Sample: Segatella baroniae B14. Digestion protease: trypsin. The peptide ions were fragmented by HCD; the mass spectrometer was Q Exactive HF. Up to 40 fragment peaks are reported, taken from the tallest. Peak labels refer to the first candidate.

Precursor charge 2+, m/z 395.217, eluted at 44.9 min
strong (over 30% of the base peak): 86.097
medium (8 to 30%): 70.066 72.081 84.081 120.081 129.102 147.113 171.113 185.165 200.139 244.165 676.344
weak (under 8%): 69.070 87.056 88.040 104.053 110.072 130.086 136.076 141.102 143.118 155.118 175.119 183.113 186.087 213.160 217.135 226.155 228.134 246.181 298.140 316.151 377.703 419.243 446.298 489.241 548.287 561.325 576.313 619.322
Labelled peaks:
- y(1), 175.119
- y(3), 419.243
- y(4), 548.287
- y(5), 619.322
- y(6), 676.344
- b(2), 171.113
- a(2), 143.118
- L/I immonium, 86.097
- M immonium, 104.053
Best candidate: IGAEMLR
Assignment confidence: 99%
Other candidates: none in contention
Modified residues: none
Calculated monoisotopic mass: 788.4215 Da
Intensity explained: 41%
Backbone bonds with an ion: 5 of 6
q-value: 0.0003
Taxon: Segatella baroniae
Neutral mass: 788.419 Da